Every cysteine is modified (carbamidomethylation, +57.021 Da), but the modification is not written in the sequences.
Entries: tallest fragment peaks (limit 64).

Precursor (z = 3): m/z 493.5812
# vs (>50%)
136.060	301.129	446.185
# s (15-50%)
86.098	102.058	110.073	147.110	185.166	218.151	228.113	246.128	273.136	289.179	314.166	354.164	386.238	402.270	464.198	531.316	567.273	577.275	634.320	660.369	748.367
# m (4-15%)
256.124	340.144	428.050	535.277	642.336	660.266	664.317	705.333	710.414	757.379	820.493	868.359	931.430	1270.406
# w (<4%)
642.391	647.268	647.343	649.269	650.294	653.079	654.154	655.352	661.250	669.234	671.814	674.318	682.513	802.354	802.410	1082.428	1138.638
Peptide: HYYLGNAEEIAAK
Est. probability: 0.99
Calculated mass: 1477.7201 Da; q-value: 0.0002; Order not fixed by the main ion series: H1-Y2
Identified fragments: b3-H2O = 446.185, b2 = 301.129, b3 = 464.198, imm L/I = 86.098, imm H = 110.073, a2 = 273.136, y2 = 218.151, y3 = 289.179, y5 = 531.316, y4 = 402.270, b4 = 577.275, imm E = 102.058, b5 = 634.320, y1 = 147.110, y6 = 660.369, b6 = 748.367, y6-H2O = 642.336, b8-NH3 = 931.430, b7-NH3 = 802.354

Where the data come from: The proteins were cleaved with trypsin.